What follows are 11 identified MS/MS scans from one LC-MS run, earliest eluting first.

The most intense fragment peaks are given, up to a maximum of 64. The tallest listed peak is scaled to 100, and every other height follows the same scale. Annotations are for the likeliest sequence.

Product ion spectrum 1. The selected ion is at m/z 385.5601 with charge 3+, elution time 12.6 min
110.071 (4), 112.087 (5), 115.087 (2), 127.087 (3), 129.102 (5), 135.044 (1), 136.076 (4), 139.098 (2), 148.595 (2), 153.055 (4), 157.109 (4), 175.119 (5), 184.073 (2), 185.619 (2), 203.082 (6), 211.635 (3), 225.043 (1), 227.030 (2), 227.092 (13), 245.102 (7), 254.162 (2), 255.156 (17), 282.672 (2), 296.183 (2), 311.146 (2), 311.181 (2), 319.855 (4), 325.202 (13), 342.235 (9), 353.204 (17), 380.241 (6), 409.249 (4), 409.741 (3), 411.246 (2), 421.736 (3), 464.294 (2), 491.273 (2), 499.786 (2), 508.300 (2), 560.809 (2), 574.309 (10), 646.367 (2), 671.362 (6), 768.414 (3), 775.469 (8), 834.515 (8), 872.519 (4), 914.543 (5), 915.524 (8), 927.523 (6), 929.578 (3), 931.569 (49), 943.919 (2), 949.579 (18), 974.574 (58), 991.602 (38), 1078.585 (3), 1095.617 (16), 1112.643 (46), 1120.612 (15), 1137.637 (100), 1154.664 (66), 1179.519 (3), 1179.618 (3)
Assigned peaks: 421.736 -> y7++, 499.786 -> y8++ +R, 157.109 -> b2++ +RR, 185.619 -> b3++ +G, 282.672 -> b5++ +PP, 409.249 -> b7++ +PR, 574.309 -> y4-NH3, 671.362 -> y5-NH3, 768.414 -> y6-NH3, 491.273 -> y8-NH3++, 296.183 -> b2-NH3, 148.595 -> b2-NH3++, 353.204 -> b3-NH3, 342.235 -> a3, 1154.664 -> parent, 112.087 -> immonium R-NH3, 136.076 -> immonium Y
What it could be:
#1 RRGPPPRRY, 90%
Modifications: none; Monoisotopic mass: 1153.6581 Da; Stretches of unproven order: P6-R7, R8-Y9

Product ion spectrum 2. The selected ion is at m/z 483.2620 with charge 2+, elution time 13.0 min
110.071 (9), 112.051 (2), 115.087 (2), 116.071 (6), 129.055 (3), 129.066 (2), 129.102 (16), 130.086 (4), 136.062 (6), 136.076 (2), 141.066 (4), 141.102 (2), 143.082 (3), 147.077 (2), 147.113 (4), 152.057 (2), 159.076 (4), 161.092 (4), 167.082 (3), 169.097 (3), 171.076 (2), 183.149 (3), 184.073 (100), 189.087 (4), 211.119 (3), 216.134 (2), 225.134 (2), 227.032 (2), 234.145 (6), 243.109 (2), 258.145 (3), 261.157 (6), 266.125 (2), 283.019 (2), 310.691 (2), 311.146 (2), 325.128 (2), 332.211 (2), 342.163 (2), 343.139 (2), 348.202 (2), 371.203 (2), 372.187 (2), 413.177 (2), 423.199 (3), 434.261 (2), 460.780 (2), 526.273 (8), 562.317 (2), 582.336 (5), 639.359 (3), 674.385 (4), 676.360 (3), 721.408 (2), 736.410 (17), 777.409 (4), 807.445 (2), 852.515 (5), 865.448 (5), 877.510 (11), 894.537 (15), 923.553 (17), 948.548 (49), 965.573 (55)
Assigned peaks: 147.113 -> y1 +K, 261.157 -> y2 +N, 526.273 -> y4 +HQ, 639.359 -> y5 +L, 736.410 -> y6 +P, 807.445 -> y7 +A, 159.076 -> b2 +AS, 129.102 -> y1-H2O, 130.086 -> y1-NH3, 371.203 -> y3-H2O, 372.187 -> y3-NH3, 141.066 -> b2-H2O, 110.071 -> immonium H
What it could be:
#1 ASAPLHQNK, 90%
Modifications: none; Monoisotopic mass: 964.5090 Da; Stretches of unproven order: A1-S2, H6-Q7
Apparently also in the isolation window: STTNQSISK (2+), giving 189.087 -> b2, 234.145 -> y2, 434.261 -> y4, 562.317 -> y5, 676.360 -> y6, 777.409 -> y7

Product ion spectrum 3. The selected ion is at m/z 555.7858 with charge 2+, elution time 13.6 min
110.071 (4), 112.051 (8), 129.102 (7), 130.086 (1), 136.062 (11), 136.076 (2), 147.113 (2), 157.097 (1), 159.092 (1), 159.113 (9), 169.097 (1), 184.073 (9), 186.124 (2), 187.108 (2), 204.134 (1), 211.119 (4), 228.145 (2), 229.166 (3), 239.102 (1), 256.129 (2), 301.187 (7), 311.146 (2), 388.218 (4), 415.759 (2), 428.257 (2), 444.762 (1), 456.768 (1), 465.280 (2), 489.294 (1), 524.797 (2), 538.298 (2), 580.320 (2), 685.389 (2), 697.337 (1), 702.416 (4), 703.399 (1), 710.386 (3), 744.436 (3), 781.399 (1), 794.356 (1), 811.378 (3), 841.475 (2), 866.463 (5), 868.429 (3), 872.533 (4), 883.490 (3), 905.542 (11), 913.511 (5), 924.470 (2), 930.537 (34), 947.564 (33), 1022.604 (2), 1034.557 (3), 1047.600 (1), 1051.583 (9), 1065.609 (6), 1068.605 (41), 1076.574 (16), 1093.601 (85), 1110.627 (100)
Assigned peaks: 147.113 -> y1 +K, 697.337 -> y6, 811.378 -> y7 +N, 924.470 -> y8 +I, 187.108 -> b2 +SV, 129.102 -> y1-H2O, 130.086 -> y1-NH3, 794.356 -> y7-NH3, 169.097 -> b2-H2O, 159.113 -> a2, 110.071 -> immonium H
What it could be:
#1 SVINNGHNQK, 90%
Modifications: none; Monoisotopic mass: 1109.5578 Da; Stretches of unproven order: S1-V2, N5-Q9

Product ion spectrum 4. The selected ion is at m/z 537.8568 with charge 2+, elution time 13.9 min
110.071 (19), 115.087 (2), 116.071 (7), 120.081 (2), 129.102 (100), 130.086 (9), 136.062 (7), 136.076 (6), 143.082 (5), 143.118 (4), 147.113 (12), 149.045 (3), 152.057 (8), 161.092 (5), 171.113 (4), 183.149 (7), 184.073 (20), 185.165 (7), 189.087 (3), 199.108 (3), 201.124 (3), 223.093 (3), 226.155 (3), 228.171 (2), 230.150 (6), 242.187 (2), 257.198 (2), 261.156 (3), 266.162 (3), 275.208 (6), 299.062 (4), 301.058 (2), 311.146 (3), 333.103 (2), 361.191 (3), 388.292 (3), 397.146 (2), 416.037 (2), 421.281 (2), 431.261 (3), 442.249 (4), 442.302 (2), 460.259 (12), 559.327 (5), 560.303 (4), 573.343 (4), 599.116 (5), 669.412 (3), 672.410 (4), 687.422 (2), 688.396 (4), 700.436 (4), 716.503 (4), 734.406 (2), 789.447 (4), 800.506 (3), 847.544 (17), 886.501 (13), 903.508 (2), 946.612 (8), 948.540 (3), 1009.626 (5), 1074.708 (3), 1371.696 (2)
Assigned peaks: 147.113 -> y1 +K, 275.208 -> y2 +K, 388.292 -> y3 +I, 716.503 -> y6 +TKV, 847.544 -> y7 +M, 946.612 -> y8 +V, 228.171 -> b2 +KV, 460.259 -> b4 +MT, 687.422 -> b6 +KV, 800.506 -> b7 +I, 129.102 -> y1-H2O, 130.086 -> y1-NH3, 257.198 -> y2-H2O, 442.249 -> b4-H2O, 669.412 -> b6-H2O, 1074.708 -> parent, 361.191 -> internal MTK, 442.302 -> internal TKVI
What it could be:
#1 KVMTKVIKK, 99%
Modifications: none; Monoisotopic mass: 1073.6995 Da; Stretches of unproven order: K5-V6

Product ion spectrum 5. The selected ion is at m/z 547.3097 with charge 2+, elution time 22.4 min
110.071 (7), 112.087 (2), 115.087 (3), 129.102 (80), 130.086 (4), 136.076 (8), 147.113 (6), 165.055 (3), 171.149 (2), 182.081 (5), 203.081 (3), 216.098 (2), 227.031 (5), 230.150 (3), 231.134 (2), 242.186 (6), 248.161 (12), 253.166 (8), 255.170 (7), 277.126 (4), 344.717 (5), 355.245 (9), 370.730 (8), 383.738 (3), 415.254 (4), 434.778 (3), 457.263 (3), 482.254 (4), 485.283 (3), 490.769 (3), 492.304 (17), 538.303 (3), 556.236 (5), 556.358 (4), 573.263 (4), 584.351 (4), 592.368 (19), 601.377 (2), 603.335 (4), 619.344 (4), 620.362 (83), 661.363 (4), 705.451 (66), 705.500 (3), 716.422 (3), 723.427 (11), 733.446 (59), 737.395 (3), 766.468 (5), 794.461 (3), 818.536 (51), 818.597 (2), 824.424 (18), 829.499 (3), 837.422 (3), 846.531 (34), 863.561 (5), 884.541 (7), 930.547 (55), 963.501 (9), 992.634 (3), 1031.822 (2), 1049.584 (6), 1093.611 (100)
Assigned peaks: 182.081 -> y1 +Y, 737.395 -> y6, 824.424 -> y7 +S, 490.769 -> y8++ +R, 485.283 -> b4, 584.351 -> b5 +V, 370.730 -> b6++ +R, 963.501 -> y8-NH3, 482.254 -> y8-NH3++, 253.166 -> b2-NH3, 723.427 -> b6-NH3, 794.461 -> b7-NH3, 556.358 -> a5, 538.303 -> parent-H2O++, 1093.611 -> parent, 112.087 -> immonium R-NH3, 136.076 -> immonium Y
What it could be:
#1 LRSQVRATY, 90%
Modifications: none; Monoisotopic mass: 1092.6040 Da; Stretches of unproven order: A7-T8
Apparently also in the isolation window: VVRHQLLKT (2+), giving 248.161 -> y2, 355.245 -> b3, 492.304 -> b4, 620.362 -> b5, 733.446 -> b6, 846.531 -> b7

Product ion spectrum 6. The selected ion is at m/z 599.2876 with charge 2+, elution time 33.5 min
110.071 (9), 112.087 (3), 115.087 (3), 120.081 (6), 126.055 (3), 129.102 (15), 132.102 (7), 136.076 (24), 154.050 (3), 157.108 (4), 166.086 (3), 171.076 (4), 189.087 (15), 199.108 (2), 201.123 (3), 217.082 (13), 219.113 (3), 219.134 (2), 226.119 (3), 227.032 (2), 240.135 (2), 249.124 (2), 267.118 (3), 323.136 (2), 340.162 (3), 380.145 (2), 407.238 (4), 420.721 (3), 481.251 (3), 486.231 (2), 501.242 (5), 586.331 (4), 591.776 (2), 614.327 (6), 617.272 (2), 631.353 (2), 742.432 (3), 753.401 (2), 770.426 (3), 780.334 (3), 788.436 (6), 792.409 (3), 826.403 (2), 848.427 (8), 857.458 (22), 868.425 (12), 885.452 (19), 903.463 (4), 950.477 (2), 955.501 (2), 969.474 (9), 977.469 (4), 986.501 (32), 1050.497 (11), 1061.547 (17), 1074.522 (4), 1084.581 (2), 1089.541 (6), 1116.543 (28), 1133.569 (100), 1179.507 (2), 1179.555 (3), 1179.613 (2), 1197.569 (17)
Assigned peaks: 166.086 -> y1 +F, 501.242 -> b4, 614.327 -> b5 +I, 770.426 -> b6 +R, 885.452 -> b7 +D, 249.124 -> y2-CH4SO, 340.162 -> y5-H2O++, 848.427 -> y7-CH4SO, 977.469 -> y8-CH4SO, 753.401 -> b6-NH3, 868.425 -> b7-NH3, 586.331 -> a5, 742.432 -> a6, 857.458 -> a7, 1197.569 -> parent, 112.087 -> immonium R-NH3, 120.081 -> immonium F
What it could be:
#1 RETNIRDM[Oxidation]F, 90%
Modifications: oxidation on M8; Monoisotopic mass: 1196.5608 Da; Stretches of unproven order: R1-N4

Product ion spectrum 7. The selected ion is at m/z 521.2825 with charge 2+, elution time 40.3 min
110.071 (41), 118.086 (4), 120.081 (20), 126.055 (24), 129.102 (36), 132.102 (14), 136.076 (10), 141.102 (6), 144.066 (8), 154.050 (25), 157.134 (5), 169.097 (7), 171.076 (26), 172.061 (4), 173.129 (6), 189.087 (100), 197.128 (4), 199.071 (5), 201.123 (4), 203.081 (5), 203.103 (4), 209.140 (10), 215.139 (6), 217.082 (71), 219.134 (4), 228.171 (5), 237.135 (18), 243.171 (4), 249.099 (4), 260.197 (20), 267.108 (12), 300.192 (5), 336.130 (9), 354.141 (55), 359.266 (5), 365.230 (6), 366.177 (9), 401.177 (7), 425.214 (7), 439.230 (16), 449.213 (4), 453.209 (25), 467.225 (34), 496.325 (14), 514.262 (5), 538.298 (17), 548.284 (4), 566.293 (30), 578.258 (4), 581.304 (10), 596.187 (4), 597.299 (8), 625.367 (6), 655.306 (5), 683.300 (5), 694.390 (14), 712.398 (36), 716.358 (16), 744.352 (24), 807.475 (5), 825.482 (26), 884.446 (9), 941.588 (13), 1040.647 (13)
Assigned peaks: 132.102 -> y1 +L, 260.197 -> y2 +K, 359.266 -> y3 +V, 496.325 -> y4 +H, 625.367 -> y5 +E, 712.398 -> y6 +S, 825.482 -> y7 +L, 217.082 -> b2 +SE, 683.300 -> b6, 243.171 -> y2-NH3, 694.390 -> y6-H2O, 807.475 -> y7-H2O, 199.071 -> b2-H2O, 189.087 -> a2, 655.306 -> a6, 336.130 -> internal SEH-H2O, 354.141 -> internal SEH, 365.230 -> internal HVK, 366.177 -> internal EHV, 453.209 -> internal SEHV, 467.225 -> internal LSEH, 110.071 -> immonium H
What it could be:
#1 SELSEHVKL, 99%
Modifications: none; Monoisotopic mass: 1040.5502 Da; Stretches of unproven order: S1-E2
Apparently also in the isolation window: REDITEPAI (2+), giving 300.192 -> y3, 401.177 -> b3, 514.262 -> b4, 744.352 -> b6

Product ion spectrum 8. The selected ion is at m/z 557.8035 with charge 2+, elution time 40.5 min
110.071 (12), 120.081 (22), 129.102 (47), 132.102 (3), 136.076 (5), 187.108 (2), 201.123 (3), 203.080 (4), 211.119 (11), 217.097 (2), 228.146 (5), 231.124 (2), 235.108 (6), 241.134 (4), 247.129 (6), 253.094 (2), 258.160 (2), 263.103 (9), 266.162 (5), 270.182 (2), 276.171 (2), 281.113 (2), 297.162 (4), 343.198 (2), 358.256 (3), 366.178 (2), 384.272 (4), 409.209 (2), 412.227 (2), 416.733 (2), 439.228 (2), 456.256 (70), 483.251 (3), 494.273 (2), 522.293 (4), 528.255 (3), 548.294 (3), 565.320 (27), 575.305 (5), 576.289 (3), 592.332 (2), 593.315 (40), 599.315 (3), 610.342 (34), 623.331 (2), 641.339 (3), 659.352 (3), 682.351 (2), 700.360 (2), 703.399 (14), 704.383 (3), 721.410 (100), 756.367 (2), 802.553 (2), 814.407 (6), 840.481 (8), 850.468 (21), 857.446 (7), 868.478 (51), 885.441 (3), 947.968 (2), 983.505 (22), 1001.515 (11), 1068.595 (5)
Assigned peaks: 132.102 -> y1 +L, 247.129 -> y2 +D, 522.293 -> y4 +KF, 659.352 -> y5 +H, 228.146 -> b2 +AR, 456.256 -> b4 +LD, 593.315 -> b5 +H, 297.162 -> b5++, 721.410 -> b6 +K, 868.478 -> b7 +F, 983.505 -> b8 +D, 641.339 -> y5-H2O, 756.367 -> y6-H2O, 211.119 -> b2-NH3, 439.228 -> b4-NH3, 575.305 -> b5-H2O, 576.289 -> b5-NH3, 703.399 -> b6-H2O, 704.383 -> b6-NH3, 850.468 -> b7-H2O, 483.251 -> b8-H2O++, 565.320 -> a5, 840.481 -> a7, 235.108 -> internal FD-CO, 253.094 -> internal DH, 263.103 -> internal FD, 266.162 -> internal HK, 276.171 -> internal KF, 366.178 -> internal LDH, 494.273 -> internal LDHK, 528.255 -> internal DHKF, 110.071 -> immonium H, 120.081 -> immonium F
What it could be:
#1 ARLDHKFDL, 99%
Modifications: none; Monoisotopic mass: 1113.5931 Da; Stretches of unproven order: A1-R2, L3-D4

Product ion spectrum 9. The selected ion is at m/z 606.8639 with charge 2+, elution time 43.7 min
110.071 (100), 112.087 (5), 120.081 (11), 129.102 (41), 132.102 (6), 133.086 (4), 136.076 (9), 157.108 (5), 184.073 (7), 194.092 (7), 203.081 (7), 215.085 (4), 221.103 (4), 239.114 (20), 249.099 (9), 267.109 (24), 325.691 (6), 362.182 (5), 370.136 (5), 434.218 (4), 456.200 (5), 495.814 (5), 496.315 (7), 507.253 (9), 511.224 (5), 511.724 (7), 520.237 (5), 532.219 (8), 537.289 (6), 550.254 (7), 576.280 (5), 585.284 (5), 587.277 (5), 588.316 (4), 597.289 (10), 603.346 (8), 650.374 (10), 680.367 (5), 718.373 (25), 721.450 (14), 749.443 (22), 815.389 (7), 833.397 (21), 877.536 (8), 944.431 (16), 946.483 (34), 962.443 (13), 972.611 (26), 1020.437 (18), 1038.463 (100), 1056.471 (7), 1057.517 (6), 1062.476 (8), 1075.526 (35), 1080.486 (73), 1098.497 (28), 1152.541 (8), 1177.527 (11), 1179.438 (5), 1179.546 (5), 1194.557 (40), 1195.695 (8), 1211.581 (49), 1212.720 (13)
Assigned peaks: 537.289 -> b4, 650.374 -> b5 +L, 325.691 -> b5++, 749.443 -> b6 +V, 877.536 -> b7 +K, 495.814 -> b8++ +L, 972.611 -> b8-H2O, 721.450 -> a6, 1212.720 -> parent, 110.071 -> immonium H, 112.087 -> immonium R-NH3, 120.081 -> immonium F
What it could be:
#1 KRHDLVKLGF, 99%
Modifications: none; Monoisotopic mass: 1211.7139 Da; Stretches of unproven order: K1-D4, G9-F10

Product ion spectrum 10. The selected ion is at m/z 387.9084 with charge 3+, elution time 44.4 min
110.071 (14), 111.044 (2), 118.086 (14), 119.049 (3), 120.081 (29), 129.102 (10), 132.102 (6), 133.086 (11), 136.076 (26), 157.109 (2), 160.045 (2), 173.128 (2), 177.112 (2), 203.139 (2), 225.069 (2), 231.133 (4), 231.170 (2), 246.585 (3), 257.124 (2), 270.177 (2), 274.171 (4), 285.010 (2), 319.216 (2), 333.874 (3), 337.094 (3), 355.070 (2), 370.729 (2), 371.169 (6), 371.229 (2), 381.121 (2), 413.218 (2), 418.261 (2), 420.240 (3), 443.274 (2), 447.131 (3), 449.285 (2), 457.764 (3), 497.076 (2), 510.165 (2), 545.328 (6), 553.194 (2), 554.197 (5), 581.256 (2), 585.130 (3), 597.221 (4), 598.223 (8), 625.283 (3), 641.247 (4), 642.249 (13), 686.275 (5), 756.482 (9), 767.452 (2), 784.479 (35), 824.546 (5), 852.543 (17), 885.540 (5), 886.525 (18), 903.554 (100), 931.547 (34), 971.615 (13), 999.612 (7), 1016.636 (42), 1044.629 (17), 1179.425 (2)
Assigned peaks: 118.086 -> y1 +V, 231.170 -> y2 +L, 157.109 -> b2++ +RR, 784.479 -> b6, 931.547 -> b7 +F, 1044.629 -> b8 +L, 319.216 -> b5-H2O++, 767.452 -> b6-NH3, 457.764 -> b7-NH3++, 756.482 -> a6, 903.554 -> a7, 1016.636 -> a8, 120.081 -> immonium F
What it could be:
#1 RRIKTEFLV, 95%
Modifications: none; Monoisotopic mass: 1160.7030 Da; Stretches of unproven order: I3-E6

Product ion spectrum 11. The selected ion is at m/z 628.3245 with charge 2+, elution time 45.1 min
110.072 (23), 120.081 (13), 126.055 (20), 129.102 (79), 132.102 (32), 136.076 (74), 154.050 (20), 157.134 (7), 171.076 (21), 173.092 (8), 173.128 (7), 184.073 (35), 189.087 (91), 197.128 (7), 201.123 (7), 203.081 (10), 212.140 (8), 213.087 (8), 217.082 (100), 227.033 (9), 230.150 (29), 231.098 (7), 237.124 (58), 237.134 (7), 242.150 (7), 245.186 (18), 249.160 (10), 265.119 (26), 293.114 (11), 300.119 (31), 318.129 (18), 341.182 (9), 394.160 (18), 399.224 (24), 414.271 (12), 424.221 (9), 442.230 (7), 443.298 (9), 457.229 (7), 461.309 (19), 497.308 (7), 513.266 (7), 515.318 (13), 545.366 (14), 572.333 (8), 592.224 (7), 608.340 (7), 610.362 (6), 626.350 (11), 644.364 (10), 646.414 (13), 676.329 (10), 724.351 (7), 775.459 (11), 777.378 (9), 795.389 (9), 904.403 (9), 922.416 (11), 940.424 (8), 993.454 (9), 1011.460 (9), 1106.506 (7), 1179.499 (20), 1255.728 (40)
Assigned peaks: 132.102 -> y1 +L, 245.186 -> y2 +L, 545.366 -> y5 +KTA, 646.414 -> y6 +T, 775.459 -> y7 +E, 217.082 -> b2 +SE, 318.129 -> b3 +T, 940.424 -> b8, 1011.460 -> b9 +A, 300.119 -> b3-H2O, 592.224 -> b5-H2O, 922.416 -> b8-H2O, 993.454 -> b9-H2O, 189.087 -> a2, 394.160 -> internal ETY, 414.271 -> internal KTAL, 136.076 -> immonium Y
What it could be:
#1 SETYETKTALL, 99%
Modifications: none; Monoisotopic mass: 1254.6343 Da; Stretches of unproven order: S1-E2, K7-T8

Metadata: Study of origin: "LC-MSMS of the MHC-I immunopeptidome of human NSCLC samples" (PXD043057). Sample organism: Homo sapiens. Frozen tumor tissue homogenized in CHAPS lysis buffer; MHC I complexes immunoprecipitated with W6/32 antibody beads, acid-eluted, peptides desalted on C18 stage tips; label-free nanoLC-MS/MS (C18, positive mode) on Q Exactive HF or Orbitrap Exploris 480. Experimental condition: material: lung tumor tissue; clinical group: non-small cell lung carcinoma; extract: MHC class I immunoprecipitation (W6/32), eluted peptides. No digest: the peptides were measured without adding a protease.